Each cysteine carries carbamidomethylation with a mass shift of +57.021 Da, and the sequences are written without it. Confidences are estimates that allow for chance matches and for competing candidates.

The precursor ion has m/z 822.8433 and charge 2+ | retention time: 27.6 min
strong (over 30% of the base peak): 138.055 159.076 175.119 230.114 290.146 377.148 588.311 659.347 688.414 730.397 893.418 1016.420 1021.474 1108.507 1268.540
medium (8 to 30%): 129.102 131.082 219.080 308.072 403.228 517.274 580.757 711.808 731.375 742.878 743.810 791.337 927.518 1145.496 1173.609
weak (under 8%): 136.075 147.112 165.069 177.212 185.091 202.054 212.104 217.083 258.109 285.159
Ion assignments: 175.119 y1, 290.146 y2, 403.228 y3, 517.274 y4, 588.311 y5, 659.347 y6, 893.418 y8, 1021.474 y9, 1108.507 y10, 1268.540 y11, 743.810 y13 2+, 159.076 b2, 230.114 b3, 377.148 b4, 711.808 y13-CH4SO 2+, 212.104 b3-H2O, 131.082 a2, 219.080 int(AM(+15.99)), 308.072 int(M(+15.99)C)
Top candidate: SAAM(+15.99)CSQM(+31.99)AAANLDR
Certainty: 90%
Mods: oxidation on M4 and dioxidation on M8; Elemental formula: C61H105N21O26S3; Matched intensity: 70%; Protein match: Uncharacterized protein (PANT1444_LOCUS19374, A0A7S0NE89); Protein positions: 73-87; Measured neutral mass: 1643.672 Da; Residues whose order the peaks leave open: S1-A2, M8-A9

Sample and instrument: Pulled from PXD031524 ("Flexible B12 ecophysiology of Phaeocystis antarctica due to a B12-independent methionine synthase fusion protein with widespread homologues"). Sampled organism(s): Phaeocystis antarctica. Digestion was done with trypsin. The mass spectrometer was Q Exactive.